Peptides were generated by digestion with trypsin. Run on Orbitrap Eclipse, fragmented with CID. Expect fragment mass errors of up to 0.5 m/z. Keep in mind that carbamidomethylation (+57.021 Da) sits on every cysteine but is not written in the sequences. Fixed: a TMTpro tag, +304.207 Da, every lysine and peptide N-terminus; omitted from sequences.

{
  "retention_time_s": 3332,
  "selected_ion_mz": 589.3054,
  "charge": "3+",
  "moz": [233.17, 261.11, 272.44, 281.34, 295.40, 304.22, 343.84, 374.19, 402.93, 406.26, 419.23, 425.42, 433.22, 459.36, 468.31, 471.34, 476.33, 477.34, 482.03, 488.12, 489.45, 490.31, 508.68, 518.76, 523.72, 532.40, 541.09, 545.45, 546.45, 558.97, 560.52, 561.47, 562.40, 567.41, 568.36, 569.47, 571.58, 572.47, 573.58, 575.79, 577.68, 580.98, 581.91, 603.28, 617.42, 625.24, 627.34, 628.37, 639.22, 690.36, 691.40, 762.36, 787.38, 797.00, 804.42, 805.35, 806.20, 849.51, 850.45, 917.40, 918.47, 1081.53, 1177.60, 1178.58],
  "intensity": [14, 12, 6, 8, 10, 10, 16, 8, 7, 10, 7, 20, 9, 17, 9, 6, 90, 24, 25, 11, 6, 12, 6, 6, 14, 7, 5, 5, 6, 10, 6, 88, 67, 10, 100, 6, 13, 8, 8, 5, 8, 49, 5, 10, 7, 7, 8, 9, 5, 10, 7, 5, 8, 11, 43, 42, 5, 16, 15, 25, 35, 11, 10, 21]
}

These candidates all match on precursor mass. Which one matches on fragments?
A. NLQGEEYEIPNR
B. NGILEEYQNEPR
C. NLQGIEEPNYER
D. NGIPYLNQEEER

NGIPYLNQEEER, labeled D. b and y ions that find a matching peak: 4 for A, 7 for B, 6 for C and 14 for D.

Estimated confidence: confident, 99%
Interpreted peaks:
- 304.22: y2
- 433.22: y3
- 690.36: y5
- 804.42: y6
- 402.93: y6^2
- 917.40: y7
- 541.09: y8^2
- 1177.60: y9
- 419.23: b1
- 476.33: b2
- 295.40: b3^2
- 343.84: b4^2
- 849.51: b5
- 425.42: b5^2
- 482.03: b6^2
- 603.28: b8^2
- 561.47: a3
- 459.36: y7^2 or b2-NH3
- 477.34: b2 iso1